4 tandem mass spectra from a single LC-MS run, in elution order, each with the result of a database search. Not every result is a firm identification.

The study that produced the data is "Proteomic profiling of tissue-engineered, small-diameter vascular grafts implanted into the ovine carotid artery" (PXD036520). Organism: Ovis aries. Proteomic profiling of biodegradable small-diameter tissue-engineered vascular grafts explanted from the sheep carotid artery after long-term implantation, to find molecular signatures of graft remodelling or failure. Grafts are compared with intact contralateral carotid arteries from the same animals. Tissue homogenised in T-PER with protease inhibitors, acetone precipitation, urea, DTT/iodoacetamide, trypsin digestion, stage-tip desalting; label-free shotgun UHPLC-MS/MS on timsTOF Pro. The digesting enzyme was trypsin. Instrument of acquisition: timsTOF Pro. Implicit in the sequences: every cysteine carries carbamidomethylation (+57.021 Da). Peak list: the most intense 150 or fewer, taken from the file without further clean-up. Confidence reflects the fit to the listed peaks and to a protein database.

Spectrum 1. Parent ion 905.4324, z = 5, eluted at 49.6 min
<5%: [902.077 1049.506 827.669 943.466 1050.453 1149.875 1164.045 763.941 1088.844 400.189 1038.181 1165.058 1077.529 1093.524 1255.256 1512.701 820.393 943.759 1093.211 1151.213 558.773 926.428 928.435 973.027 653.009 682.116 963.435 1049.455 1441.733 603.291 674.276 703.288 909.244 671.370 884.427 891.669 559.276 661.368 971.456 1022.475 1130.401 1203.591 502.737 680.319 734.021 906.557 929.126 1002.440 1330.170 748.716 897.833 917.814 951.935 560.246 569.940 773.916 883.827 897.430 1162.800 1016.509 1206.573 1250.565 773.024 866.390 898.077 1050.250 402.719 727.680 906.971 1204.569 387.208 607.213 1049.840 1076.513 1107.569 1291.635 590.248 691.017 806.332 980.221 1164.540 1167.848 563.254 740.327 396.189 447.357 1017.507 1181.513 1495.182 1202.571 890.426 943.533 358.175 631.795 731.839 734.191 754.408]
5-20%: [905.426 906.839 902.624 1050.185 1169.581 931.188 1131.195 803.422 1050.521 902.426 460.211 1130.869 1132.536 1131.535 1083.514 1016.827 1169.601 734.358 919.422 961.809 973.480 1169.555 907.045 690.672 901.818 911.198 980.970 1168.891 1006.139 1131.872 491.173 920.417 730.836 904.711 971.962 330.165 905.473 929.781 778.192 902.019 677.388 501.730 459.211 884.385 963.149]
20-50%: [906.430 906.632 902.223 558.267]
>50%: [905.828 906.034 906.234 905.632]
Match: unknown
Precursor neutral mass: 4522.126 Da

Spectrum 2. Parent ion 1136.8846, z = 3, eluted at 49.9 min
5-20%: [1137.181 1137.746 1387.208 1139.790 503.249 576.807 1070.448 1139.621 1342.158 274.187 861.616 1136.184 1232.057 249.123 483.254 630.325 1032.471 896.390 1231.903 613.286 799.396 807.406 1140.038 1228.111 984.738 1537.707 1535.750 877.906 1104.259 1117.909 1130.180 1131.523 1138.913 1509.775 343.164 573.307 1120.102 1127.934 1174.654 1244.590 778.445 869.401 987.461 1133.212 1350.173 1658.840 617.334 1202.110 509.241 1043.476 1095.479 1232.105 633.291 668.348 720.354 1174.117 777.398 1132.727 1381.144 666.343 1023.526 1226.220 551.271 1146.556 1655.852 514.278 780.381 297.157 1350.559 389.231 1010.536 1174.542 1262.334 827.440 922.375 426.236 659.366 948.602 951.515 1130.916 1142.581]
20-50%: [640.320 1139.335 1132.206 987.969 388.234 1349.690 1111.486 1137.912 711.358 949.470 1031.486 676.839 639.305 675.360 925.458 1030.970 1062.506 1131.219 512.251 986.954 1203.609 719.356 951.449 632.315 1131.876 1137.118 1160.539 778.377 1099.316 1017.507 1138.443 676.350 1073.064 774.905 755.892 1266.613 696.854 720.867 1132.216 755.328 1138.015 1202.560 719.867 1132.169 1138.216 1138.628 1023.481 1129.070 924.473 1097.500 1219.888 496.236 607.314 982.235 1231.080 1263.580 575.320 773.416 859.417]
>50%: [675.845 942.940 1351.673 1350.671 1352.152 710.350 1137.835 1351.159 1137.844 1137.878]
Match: AEAAPAQAPAAGPGQMSFTFASPTQVFFNGANVR, good
Modifications: none; Matched intensity: 13%; Protein match: ATP synthase F(1) complex subunit delta, mitochondrial (JEQ12_016755, A0A8N7XJE2); Precursor neutral mass: 3407.632 Da
Explained peaks:
- 274.187: y(2)
- 388.234: y(3)
- 630.325: y(6)
- 777.398: y(7)
- 924.473: y(8)
- 1349.690: y(12)
- 675.360: y(12)(2+)
- 1202.110: y(22)(2+)
- 1350.173: y(26)(2+)
- 343.164: b(4)
- 639.305: b(7)
- 710.350: b(8)
- 807.406: b(9)
- 949.470: b(11)
- 666.343: y(12)-H2O(2+)
- 1142.581: b(14)-H2O
- 1131.219: prec-NH3(3+)
- 711.358: b(8) iso1

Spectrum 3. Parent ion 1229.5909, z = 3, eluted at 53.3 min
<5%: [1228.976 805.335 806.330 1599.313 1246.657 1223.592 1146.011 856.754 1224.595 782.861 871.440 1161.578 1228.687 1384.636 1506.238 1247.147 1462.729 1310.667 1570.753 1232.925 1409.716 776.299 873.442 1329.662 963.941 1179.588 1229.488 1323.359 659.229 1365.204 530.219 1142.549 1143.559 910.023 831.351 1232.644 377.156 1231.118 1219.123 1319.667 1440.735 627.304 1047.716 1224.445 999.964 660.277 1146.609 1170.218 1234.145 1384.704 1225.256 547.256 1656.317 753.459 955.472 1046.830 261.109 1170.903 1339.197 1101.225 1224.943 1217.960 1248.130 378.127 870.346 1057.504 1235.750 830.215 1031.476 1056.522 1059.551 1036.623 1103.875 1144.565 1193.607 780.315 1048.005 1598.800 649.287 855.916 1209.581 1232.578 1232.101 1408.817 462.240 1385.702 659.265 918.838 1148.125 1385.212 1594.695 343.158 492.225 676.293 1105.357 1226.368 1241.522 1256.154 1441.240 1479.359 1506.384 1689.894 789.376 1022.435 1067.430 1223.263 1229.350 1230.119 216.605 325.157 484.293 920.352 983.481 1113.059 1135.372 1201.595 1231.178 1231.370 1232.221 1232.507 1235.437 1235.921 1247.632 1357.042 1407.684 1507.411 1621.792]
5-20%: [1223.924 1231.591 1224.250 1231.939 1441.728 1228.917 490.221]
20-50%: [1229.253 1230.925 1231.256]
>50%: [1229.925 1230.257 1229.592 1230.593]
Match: FNDLGEEN[+0.9840]FQGLVLIAFSQYLQQCPFDEHVK, tentative
Precursor neutral mass: 3685.751 Da
Explained peaks:
- 627.304: y(5)
- 871.440: y(7)
- 1031.476: y(8)
- 1161.578: y(19)(2+)
- 1246.657: y(21)(2+)
- 1310.667: y(22)(2+)
- 1441.728: y(24)(2+)
- 1506.238: y(25)(2+)
- 1570.753: y(26)(2+)
- 1142.549: y(29)(3+)
- 490.221: b(4)
- 547.256: b(5)
- 676.293: b(6)
- 805.335: b(7)
- 920.352: b(8)
- 1067.430: b(9)
- 530.219: b(5)-NH3
- 659.265: b(6)-NH3
- 1223.592: prec-H2O(3+)
- 1223.924: prec-NH3(3+)
- 1229.592: prec(3+)
- 343.158: internal NDL
- 1224.250: prec-NH3(3+) iso1
- 1229.925: prec(3+) iso1
- 1230.257: prec(3+) iso2
- 1230.593: prec(3+) iso3

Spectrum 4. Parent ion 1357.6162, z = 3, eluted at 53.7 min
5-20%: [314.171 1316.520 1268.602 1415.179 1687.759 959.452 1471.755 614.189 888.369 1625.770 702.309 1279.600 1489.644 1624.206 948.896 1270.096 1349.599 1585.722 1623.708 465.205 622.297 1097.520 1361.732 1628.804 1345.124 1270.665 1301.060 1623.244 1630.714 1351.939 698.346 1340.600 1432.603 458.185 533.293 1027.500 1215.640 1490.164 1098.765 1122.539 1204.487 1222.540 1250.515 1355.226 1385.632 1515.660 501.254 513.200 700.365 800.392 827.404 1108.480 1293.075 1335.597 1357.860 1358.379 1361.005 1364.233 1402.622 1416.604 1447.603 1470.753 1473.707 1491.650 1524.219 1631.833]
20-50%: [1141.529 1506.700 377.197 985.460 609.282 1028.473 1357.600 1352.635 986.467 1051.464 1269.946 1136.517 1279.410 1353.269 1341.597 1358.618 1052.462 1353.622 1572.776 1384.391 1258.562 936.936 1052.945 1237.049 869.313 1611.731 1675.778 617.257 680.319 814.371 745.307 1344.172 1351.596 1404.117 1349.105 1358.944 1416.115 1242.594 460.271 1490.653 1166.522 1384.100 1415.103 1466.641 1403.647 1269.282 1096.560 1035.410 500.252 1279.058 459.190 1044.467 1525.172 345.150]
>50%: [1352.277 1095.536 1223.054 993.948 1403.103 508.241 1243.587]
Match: SLGQNPTEAELQDMINEVDADGN[+0.9840]GTIDFPEFLTMMAR, fair
Precursor neutral mass: 4069.827 Da
Explained peaks:
- 377.197: y(3)
- 508.241: y(4)
- 609.282: y(5)
- 1095.536: y(9)
- 1242.594: y(10)
- 1628.804: y(14)
- 993.948: y(18)(2+)
- 1051.464: y(19)(2+)
- 1222.540: y(22)(2+)
- 1279.058: y(23)(2+)
- 500.252: b(5)
- 698.346: b(7)
- 827.404: b(8)
- 1268.602: b(12)
- 1340.600: y(11)-NH3
- 1611.731: y(14)-NH3
- 1270.096: y(23)-H2O(2+)
- 1335.597: y(24)-H2O(2+)
- 1122.539: b(11)-H2O
- 1351.596: prec-H2O(3+)
- 314.171: internal AEL
- 458.185: internal NEVD
- 501.254: b(5) iso1
- 1351.939: prec-H2O(3+) iso1